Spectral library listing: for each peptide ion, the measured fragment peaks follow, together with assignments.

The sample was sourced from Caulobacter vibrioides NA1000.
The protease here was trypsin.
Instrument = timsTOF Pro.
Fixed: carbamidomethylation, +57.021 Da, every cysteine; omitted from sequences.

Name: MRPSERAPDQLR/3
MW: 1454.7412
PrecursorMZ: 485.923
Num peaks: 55
274.185 8
282.249 5
294.022 8
308.963 6
322.190 8
355.161 7
377.647 3
391.143 11
394.722 9
401.211 11
412.055 6
412.187 9
418.208 8
418.266 7
428.245 14 y7++
429.255 8
442.583 12
444.216 6
446.690 11
453.213 6
455.225 8
461.738 5
472.272 6
476.729 12
478.203 9
502.268 8
518.290 5
520.755 9 b9++
521.250 15
524.255 14
536.278 14 y9++
571.611 12
573.270 12
576.292 4 y10-NH3++
582.253 7
584.809 29 y10++
599.533 2
601.283 7 b5
601.318 7
604.538 3
628.347 6 y5
629.332 8
638.387 11
660.261 8
660.355 5
670.436 4
699.372 14 y6
715.367 4
727.368 13
729.335 6
841.401 4
853.410 6
856.406 6
1112.571 5
1455.744 100
Posterior probability: 99%

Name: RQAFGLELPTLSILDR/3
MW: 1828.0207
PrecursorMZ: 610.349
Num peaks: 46
243.053 7
311.182 5
314.684 11
357.202 6
393.709 9
400.241 9 y7-H2O++
404.239 5
415.263 4
448.211 9
449.767 6
457.767 34 y8++
470.607 3
506.782 7 b9++
512.961 8
514.878 7
516.316 9 y4
533.334 3
540.920 9
548.300 7 b10-H2O++
560.291 35 b5
570.264 9
586.322 9 y5-NH3
603.346 30 y5
603.436 6
604.689 7
605.352 5
673.379 6 b6
674.374 5
716.431 14 y6
722.917 5
764.786 6
768.895 9
802.421 100 b7
802.441 4
808.873 6
810.883 8
817.476 3 y7
887.529 3
888.506 3
914.535 33 y8
914.950 2
915.501 33 b8
956.368 6
995.528 8 b9-NH3
1009.597 5 y9-H2O
1029.611 6
Posterior probability: 99%

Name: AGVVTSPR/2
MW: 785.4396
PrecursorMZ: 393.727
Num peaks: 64
227.116 2
242.150 4
244.143 2
246.604 2
253.137 1
255.145 15 y2-NH3
268.129 3
270.154 2
270.183 2
272.170 5 y2
273.178 3
294.802 1
295.128 2
297.156 1
299.168 2
299.210 1
307.134 2
312.169 2
321.136 2
323.185 2
324.162 2
325.187 1
325.210 2
333.839 1
340.206 2
342.176 9 y3-NH3
342.198 2
345.225 2
349.194 2
359.202 11 y3
364.162 1
367.220 2
376.156 2
380.197 2
385.100 3
388.273 2
398.215 3
400.212 2
416.226 3
426.278 2
428.203 2
442.243 5 y4-H2O
443.240 3
460.252 100 y4
462.286 2
470.237 2
470.261 2
494.272 1
506.272 2
515.295 3
524.334 2
529.306 3
541.307 2 y5-H2O
545.298 3
559.290 2
559.320 76 y5
560.275 2
560.346 1
603.094 1
658.390 4 y6
672.307 3
697.397 2 y7-H2O
715.404 7
715.413 9 y7
Posterior probability: 99%